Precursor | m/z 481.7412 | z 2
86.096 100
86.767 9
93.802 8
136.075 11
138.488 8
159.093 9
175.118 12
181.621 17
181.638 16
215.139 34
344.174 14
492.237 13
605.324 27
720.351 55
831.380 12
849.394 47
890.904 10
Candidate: IEDLMWR
Confidence in the match: 99%
Mods: none; Theoretical neutral mass: 961.4691 Da; Precursor mass error: -1.3 ppm; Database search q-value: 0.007; Observed mass: 961.468 Da; Residues the ladder does not order: M5-W6
What each peak is:
- 86.096: imm(L/I)
- 720.351: y(5)
- 849.394: y(6)
- 215.139: a(2)
- 605.324: y(4)
- 344.174: y(2)-17
- 492.237: y(3)
- 175.118: y(1)
- 831.380: y(6)-18
- 159.093: imm(W)

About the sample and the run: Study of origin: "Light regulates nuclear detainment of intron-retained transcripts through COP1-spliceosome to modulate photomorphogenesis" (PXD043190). Source organism: Arabidopsis thaliana. Experimental condition: genotype: DCS3 overexpression (HA tag); treatment: immunoprecipitation bait DCS3 (HA tag). The enzyme used for digestion was trypsin. Spectra were acquired by HCD fragmentation; the instrument was Orbitrap Fusion.